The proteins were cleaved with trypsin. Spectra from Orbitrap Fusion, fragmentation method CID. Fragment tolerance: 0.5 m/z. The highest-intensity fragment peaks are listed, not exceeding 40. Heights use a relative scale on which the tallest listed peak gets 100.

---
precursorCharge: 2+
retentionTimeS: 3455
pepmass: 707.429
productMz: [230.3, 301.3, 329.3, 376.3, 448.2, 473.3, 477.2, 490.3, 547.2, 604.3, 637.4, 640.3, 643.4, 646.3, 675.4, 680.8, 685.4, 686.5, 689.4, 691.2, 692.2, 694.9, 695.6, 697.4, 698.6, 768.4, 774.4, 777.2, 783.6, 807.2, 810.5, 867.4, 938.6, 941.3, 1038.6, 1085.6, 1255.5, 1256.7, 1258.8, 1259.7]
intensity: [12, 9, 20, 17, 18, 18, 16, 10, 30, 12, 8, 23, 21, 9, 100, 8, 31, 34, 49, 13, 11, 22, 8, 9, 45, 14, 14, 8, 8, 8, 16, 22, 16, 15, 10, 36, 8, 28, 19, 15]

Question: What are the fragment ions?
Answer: a1 at 301.3, b1 at 329.3, y1 at 376.3, a2 at 448.2, y2 at 477.2, b3 at 604.3, y3 at 640.3, precursor-H2O^2 at 698.6, b4 at 774.4, y4 at 810.5, y5 at 938.6, b6 at 1038.6, y6 at 1085.6

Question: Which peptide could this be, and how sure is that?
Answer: (tmt)-VFQK(ac)YTK(tmt)
Confidence: 99%
Other candidates: none found

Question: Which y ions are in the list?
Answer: y1, y2, y3, y4, y5 and y6.

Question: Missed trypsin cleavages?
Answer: No site was missed.

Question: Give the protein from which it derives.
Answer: Annexin A1 (ANXA1, P04083), residues 236 to 242.

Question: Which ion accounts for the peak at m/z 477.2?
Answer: Identity of m/z 477.2: y2 - the last 2 residues (TK), charge 1+.